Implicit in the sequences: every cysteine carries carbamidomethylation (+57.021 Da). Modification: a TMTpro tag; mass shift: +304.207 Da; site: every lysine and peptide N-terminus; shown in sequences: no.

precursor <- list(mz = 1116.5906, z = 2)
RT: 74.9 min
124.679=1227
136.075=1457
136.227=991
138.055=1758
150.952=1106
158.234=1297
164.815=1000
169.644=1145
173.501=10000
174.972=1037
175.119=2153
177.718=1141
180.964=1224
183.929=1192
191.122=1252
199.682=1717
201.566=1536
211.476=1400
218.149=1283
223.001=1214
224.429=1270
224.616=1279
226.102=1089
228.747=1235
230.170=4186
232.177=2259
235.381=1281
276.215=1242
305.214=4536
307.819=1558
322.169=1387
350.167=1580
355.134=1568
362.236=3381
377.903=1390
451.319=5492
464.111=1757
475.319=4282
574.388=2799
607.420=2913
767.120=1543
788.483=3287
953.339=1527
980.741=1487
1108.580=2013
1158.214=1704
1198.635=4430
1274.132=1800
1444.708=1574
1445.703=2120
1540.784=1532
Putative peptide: GLVVDMDGFEEERK [confident]
Modified residues: only the fixed ones | Monoisotopic mass: 2231.1753 Da | Share of listed intensity explained: 33% | Taxon: Rattus norvegicus
Fragment matches:
  451.319 y1
  305.214 tag ion
  1198.635 y7
  475.319 b2
  362.236 b1
  788.483 b5
  607.420 y2
  574.388 b3
  1445.703 y9 isotope
  1444.708 y9

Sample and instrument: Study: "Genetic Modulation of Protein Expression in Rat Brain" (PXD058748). In terms of species, the sample is from Rattus norvegicus. Conditions of this sample: material: whole brain. Protease: trypsin. Measured on Orbitrap Fusion (HCD).